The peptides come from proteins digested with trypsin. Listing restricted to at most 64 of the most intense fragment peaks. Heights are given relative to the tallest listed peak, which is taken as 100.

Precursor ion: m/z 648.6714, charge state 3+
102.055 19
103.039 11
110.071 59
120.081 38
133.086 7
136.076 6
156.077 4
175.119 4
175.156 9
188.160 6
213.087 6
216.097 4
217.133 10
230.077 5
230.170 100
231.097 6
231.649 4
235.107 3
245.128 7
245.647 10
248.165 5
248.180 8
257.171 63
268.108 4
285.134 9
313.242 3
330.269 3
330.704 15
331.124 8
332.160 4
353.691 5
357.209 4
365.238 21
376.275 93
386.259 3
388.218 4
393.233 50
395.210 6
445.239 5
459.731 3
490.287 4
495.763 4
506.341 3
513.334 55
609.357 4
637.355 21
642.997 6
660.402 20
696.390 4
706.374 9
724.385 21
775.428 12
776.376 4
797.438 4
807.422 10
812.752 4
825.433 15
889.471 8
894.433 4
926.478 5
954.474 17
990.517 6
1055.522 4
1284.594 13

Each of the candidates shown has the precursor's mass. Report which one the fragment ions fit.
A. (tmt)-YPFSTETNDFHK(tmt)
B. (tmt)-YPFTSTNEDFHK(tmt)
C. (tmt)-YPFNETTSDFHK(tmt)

A, (tmt)-YPFSTETNDFHK(tmt). b and y ions matched: 19 for A, 14 for B and 12 for C.

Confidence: near certain, 99%
Fragment ions: y1 (376.275) | y2 (513.334) | y2²⁺ (257.171) | y3 (660.402) | y3²⁺ (330.704) | y4 (775.428) | y4²⁺ (388.218) | y5 (889.471) | y5²⁺ (445.239) | y6 (990.517) | y6²⁺ (495.763) | b1 (393.233) | b2 (490.287) | b3 (637.355) | b4 (724.385) | b5 (825.433) | b6 (954.474) | b7 (1055.522) | b9 (1284.594) | b4-H2O (706.374) | b5-H2O (807.422) | a1 (365.238) | a3 (609.357) | a4 (696.390) | a5 (797.438) | a6 (926.478) | p-NH3³⁺ (642.997) | TE-H2O internal (213.087) | TN internal (216.097) | PF-CO internal (217.133) | ND internal (230.077) | TE internal (231.097) | FS internal (235.107) | PF internal (245.128) | FH internal (285.134) | TND internal (331.124) | PFS internal (332.160) | imm E (102.055) | imm H (110.071) | imm F (120.081) | imm Y (136.076) | whole tag (230.170)